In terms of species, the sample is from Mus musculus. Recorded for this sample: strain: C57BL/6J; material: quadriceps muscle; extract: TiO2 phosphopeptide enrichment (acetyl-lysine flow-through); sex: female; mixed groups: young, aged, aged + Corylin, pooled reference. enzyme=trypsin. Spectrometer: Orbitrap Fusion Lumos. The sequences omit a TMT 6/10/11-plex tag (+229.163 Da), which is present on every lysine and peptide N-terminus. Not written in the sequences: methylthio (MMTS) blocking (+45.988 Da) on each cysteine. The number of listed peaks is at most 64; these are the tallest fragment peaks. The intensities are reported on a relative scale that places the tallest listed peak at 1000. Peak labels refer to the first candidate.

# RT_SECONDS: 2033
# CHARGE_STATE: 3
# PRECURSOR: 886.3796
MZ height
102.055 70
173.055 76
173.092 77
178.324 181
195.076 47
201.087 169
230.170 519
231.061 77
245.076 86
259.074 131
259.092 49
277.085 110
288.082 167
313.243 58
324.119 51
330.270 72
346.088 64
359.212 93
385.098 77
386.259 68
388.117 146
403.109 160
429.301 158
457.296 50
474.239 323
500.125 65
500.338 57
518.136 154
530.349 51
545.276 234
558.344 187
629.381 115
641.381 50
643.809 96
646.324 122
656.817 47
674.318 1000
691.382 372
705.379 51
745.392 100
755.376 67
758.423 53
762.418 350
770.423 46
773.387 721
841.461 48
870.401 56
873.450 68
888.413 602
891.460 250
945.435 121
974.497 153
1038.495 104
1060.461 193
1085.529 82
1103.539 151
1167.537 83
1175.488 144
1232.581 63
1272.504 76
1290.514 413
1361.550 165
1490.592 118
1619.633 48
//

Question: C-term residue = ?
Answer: It is aspartate (D).

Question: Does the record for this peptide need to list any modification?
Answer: Yes, the following: deamidation on N2 and oxidation on M14.

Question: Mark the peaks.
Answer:
  691.382 y4
  762.418 y5 +A
  891.460 y6 +E
  1038.495 y7 +M[Oxidation]
  1167.537 y8 +E
  359.212 b1 +E
  474.239 b2 +N[Deamidated]
  545.276 b3 +A
  674.318 b4 +E
  773.387 b5 +V
  888.413 b6 +D
  945.435 b7 +G
  1060.461 b8 +D
  1175.488 b9 +D
  1290.514 b10 +D
  1361.550 b11 +A
  1490.592 b12 +E
  1619.633 b13 +E
  245.076 y2-H2O
  745.392 y5-NH3
  873.450 y6-H2O
  974.497 y7-CH4SO
  1103.539 y8-CH4SO
  1232.581 y9-CH4SO
  755.376 b5-H2O
  870.401 b6-H2O
  1272.504 b10-H2O
  646.324 a4
  173.055 DG internal
  173.092 AE-CO internal
  201.087 AE internal
  231.061 DD internal
  259.074 EM[Oxidation]-H2O internal
  259.092 EE internal
  277.085 EM[Oxidation] internal
  288.082 DGD internal
  346.088 DDD internal
  403.109 DGDD internal
  429.301 AK internal
  500.338 AKA internal
  558.344 EAK internal
  629.381 EAKA internal
  705.379 M[Oxidation]EAK internal
  102.055 imm(E)
  230.170 intact tag

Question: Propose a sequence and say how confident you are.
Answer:
1. EN[Deamidated]AEVDGDDDAEEM[Oxidation]EAKAED (0.99)

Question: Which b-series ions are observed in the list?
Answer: b1, b2, b3, b4, b5, b6, b7, b8, b9, b10, b11, b12 and b13.

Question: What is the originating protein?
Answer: Eukaryotic translation initiation factor 2 subunit 1 (Eif2s1, Q6ZWX6), residues 296 to 315.

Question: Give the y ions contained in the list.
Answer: y4, y5, y6, y7 and y8.

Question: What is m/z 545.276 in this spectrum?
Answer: Ion: b3. m/z: 545.276. Corresponds to the first 3 residues (ENA), charge 1+.